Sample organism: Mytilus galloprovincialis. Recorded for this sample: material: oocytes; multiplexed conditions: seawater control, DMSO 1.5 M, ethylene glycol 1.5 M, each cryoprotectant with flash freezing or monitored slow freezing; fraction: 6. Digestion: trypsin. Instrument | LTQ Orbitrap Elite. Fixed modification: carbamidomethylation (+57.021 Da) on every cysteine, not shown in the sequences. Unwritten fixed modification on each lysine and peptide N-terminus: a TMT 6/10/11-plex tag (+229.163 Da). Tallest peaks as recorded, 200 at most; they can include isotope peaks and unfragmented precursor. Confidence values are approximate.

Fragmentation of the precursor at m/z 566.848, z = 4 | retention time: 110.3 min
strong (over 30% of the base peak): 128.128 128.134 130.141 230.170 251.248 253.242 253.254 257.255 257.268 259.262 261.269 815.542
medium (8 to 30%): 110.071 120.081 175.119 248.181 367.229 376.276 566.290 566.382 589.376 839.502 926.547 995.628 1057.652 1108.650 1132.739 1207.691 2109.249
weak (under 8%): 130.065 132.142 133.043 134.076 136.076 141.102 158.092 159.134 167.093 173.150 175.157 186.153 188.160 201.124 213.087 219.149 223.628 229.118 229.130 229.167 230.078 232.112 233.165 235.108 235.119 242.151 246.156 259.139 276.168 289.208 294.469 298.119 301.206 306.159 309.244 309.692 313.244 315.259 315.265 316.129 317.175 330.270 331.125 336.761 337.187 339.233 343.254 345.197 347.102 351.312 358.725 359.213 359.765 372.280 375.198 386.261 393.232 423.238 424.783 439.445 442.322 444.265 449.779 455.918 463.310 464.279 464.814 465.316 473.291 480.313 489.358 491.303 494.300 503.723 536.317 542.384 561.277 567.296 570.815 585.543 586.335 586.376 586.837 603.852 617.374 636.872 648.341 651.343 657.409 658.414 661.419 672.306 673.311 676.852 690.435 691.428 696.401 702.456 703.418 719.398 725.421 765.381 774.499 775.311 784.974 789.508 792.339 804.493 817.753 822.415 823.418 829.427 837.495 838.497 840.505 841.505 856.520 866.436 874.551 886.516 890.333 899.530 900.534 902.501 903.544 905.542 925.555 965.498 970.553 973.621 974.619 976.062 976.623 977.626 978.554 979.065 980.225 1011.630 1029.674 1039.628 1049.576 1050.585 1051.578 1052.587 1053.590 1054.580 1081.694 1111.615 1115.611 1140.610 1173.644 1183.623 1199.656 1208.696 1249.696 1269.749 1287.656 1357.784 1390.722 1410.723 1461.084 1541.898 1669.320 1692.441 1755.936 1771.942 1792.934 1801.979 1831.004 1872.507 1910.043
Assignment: LKDIEPDFKDK
ID confidence: 90%
Calculated mass: 2263.3599 Da
Measured neutral mass: 2263.363 Da
Stretches of unproven order: K2-D3, P6-D7
Ions assigned: 230.170 [cleaved tag], 130.141 [reporter], 128.134 [reporter], 128.128 [reporter], 815.542 [b3], 376.276 [y1], 1057.652 [b5], 995.628 [y4], 1207.691 [y6], 120.081 [immonium F], 491.303 [y2], 315.259 [a1], 1029.674 [a5], 1269.749 [b7], 343.254 [b1], 246.156 [y2++], 473.291 [y2-H2O], 1208.696 [y6 isotope], 725.421 [y8++], 464.814 [b4++], 424.783 [y3++]